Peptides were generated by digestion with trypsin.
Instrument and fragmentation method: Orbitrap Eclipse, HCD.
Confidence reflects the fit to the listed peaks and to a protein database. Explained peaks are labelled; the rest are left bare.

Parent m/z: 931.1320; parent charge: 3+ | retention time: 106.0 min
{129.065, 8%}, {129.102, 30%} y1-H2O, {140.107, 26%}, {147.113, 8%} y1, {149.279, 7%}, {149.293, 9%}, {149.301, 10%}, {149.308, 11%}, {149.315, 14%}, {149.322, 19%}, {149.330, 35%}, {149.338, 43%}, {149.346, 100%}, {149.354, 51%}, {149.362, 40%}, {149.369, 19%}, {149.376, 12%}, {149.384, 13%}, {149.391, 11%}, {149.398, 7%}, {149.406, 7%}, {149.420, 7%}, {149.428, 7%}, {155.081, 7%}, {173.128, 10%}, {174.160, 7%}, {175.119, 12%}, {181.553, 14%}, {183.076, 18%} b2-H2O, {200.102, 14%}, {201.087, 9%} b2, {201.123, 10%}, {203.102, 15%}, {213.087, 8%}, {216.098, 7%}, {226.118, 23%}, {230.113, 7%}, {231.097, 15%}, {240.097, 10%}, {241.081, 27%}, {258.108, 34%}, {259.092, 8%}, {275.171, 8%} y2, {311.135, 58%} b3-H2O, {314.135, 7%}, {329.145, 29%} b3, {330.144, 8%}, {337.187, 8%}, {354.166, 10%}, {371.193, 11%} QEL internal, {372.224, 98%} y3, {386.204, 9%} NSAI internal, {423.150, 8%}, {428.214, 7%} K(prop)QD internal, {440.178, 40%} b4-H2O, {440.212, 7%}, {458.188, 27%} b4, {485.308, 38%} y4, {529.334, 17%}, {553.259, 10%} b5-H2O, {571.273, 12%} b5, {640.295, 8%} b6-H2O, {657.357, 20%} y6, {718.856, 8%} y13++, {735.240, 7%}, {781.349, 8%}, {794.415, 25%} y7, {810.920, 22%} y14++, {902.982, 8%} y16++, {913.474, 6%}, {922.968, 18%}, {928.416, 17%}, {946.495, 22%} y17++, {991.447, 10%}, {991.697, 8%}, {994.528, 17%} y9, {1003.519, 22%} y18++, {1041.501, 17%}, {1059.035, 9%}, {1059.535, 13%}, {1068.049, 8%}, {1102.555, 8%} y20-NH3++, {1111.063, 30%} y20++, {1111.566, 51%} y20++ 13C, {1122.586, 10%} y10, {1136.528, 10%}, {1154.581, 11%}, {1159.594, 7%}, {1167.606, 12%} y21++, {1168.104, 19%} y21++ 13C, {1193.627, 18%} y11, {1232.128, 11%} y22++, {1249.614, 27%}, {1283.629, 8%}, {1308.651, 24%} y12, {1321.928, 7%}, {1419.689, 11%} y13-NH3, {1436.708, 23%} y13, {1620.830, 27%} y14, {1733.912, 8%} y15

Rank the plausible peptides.
#1 EAQELSQNSAIK(prop)QDAQSLHGDIPQK	90%

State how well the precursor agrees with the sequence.
The calculated m/z equals 931.1334; accordingly, the error equals -1.5 ppm.

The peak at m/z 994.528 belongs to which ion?
What appears at m/z 994.528 is y9, namely the last 9 residues (SLHGDIPQK), charge 1+.

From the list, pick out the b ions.
b2, b3, b4 and b5.

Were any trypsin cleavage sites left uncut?
Missed sites: 0.